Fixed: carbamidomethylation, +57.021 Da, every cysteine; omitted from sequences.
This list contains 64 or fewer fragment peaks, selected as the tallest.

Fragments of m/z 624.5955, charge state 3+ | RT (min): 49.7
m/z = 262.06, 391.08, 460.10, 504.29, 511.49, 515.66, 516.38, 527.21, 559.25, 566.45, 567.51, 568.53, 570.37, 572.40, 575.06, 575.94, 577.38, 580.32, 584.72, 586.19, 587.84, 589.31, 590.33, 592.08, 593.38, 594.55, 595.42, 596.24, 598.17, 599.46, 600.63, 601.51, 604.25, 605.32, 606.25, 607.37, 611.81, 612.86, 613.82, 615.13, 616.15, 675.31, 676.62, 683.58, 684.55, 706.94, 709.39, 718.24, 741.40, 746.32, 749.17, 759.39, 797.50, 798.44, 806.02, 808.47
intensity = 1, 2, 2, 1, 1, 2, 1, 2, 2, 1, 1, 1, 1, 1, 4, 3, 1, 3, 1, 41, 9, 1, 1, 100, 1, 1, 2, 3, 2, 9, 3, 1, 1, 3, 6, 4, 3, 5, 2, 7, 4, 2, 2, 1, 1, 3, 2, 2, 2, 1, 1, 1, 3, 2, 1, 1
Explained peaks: 718.24 (y6), 515.66 (y9(2+) +PTN), 599.46 (y10(2+) +S[Phospho]), 706.94 (y12(2+) +SQ), 675.31 (b6), 741.40 (b13(2+)), 592.08 (p-98(3+))
Candidates:
1. MQAESQS[Phospho]PTNVDLEDK: highly likely, 90%
2. MQAES[Phospho]QSPTNVDLEDK: less likely, 5%
Mass error: -0.5 ppm; Intensity explained: 45%; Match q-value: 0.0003; Protein: 182 kDa tankyrase-1-binding protein (Tnks1bp1, P58871); Neutral mass: 1870.765 Da; Order not shown by the fragments: M1-E4, S5-Q6, P8-N10, V11-L13, E14-K16

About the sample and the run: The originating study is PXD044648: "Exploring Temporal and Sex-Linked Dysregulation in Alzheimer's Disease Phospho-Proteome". Origin (species): Mus musculus. Recorded for this sample: material: hippocampus; time: 9 months of age; extract: TiO2-enriched phosphopeptides. Digestion was done with trypsin. For these measurements the instrument was LTQ Orbitrap Elite and fragmentation was done by CID. Fragments were measured at unit resolution, so match them within 0.5 m/z.